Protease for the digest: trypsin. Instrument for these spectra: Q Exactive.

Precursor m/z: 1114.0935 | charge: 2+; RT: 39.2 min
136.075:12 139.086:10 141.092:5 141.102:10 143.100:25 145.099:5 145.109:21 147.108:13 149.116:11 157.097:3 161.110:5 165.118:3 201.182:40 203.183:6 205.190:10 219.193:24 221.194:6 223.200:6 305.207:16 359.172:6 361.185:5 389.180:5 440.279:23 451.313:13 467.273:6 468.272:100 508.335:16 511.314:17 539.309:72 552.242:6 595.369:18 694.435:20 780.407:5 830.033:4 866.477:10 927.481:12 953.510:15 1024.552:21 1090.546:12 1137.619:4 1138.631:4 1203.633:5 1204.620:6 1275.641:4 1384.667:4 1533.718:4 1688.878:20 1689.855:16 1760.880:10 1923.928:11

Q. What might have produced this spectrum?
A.
1. (itraq8)-YAPSGFYIASGDVSGK(itraq8), probability 99%

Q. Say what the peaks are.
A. {"imm(Y)": 136.075, "PSGF internal": 389.180, "a1+": 440.279, "y1+": 451.313, "b1+": 468.272, "y2+": 508.335, "a2+": 511.314, "b2+": 539.309, "PSGFY internal": 552.242, "y3+": 595.369, "y4+": 694.435, "b5+": 780.407, "y6+": 866.477, "b6+": 927.481, "y7+": 953.510, "y8+": 1024.552, "b7+": 1090.546, "y9+": 1137.619, "y9+ isotope": 1138.631, "b8+": 1203.633, "b12+": 1533.718, "y14+": 1688.878}

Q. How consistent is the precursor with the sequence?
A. Against the calculated m/z of 1114.0964, the error is -2.6 ppm.

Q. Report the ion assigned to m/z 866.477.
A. Ion y6+ is the peak at m/z 866.477: the last 6 residues (GDVSGK), charge 1+.

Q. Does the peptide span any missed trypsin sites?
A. No missed cleavages.

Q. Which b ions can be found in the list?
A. b1, b2, b5, b6, b7, b8 and b12.